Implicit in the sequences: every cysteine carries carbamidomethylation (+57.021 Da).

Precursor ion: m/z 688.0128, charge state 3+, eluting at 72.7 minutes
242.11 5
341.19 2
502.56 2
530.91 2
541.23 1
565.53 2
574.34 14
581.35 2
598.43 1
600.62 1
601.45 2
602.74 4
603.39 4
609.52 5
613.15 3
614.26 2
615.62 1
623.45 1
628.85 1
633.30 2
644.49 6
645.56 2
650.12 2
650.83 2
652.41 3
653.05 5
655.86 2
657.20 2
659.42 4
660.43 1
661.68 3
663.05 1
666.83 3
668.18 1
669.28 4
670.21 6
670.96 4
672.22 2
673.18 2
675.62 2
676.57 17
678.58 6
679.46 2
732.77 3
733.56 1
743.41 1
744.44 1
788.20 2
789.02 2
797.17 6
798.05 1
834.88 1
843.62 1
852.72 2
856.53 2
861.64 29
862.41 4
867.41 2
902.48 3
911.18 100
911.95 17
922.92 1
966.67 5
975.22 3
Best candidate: LQVEQFLAEHGGEYQSVK
Probability correct: 0.99
Formula: C92H140N24O30; Matched intensity: 47%; Protein's organism: Rattus norvegicus; Precursor neutral mass: 2061.017 Da; Residues the ladder does not order: Q5-F6, A8-H10, G11-K18
Explained peaks: 867.41 = y8 | 602.74 = y11²⁺ +AEH | 659.42 = y12²⁺ +L | 797.17 = y14²⁺ +QF | 861.64 = y15²⁺ +E | 911.18 = y16²⁺ +V | 975.22 = y17²⁺ +Q | 242.11 = b2 +LQ | 581.35 = b5-NH3

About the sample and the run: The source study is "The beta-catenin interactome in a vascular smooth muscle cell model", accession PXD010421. The biological source of the sample is Rattus norvegicus. The sample: strain: A10 (ATCC CRL-1476); material: aortic vascular smooth muscle cells; medium: high glucose DMEM with 10% fetal bovine serum; treatment: rabbit serum control pull-down; extract: immunoprecipitate eluate. Protease used: trypsin. The instrument in this experiment was LTQ Orbitrap Elite; ions were fragmented by CID. Expect fragment mass errors of up to 0.5 m/z.